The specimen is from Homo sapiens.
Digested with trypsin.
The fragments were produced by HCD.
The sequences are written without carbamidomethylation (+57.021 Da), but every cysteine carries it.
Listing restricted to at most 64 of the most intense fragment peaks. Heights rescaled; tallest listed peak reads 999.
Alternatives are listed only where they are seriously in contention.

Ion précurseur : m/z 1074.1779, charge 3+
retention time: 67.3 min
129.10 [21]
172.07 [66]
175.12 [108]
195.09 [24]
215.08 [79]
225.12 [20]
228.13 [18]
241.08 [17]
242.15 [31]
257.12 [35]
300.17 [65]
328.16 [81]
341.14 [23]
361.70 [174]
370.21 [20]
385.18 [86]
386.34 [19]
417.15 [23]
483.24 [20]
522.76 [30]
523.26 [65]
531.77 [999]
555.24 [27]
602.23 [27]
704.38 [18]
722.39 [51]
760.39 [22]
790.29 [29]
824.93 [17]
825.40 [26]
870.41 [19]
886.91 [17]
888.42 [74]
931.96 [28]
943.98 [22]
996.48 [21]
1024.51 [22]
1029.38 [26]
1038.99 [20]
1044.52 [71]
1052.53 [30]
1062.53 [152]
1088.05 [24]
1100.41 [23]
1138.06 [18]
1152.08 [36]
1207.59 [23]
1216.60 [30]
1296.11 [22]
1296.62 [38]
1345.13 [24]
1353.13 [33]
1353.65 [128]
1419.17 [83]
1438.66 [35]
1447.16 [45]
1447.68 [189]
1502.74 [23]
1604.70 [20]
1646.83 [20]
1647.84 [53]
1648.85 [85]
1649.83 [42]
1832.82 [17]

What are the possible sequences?
1. [Carbamyl]-GNLGMNCQQALQTLIQETDPGADYRIDR, probability 99%

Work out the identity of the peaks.
175.12: y1
215.08: b2
228.13: internal-NL
242.15: internal-LQ
257.12: internal-QQ
300.17: a3
328.16: b3
341.14: internal-DPGA
361.70: y5^2
385.18: b4
417.15: internal-CQQ
483.24: y8^2
522.76: y9-H2O^2
523.26: y9-NH3^2
531.77: y9^2
704.38: y5-H2O
722.39: y5
790.29: b7
931.96: y16^2
1029.38: b9-NH3
1044.52: y9-H2O
1052.53: y18^2
1062.53: y9
1088.05: y19^2
1100.41: b10-NH3
1152.08: y20^2
1207.59: y21-NH3^2
1296.11: y22^2
1296.62: y22^2 M+1
1353.13: y23^2
1438.66: y25-NH3^2
1447.16: y25^2

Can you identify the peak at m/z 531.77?
Peak m/z 531.77 -> y9^2: the last 9 residues (PGADYRIDR), charge 2+.

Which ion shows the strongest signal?
m/z 531.77 is due to y9^2, that is, the last 9 residues (PGADYRIDR), charge 2+.

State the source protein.
Golgi apparatus protein 1 (GLG1, Q92896), residues 474 to 501.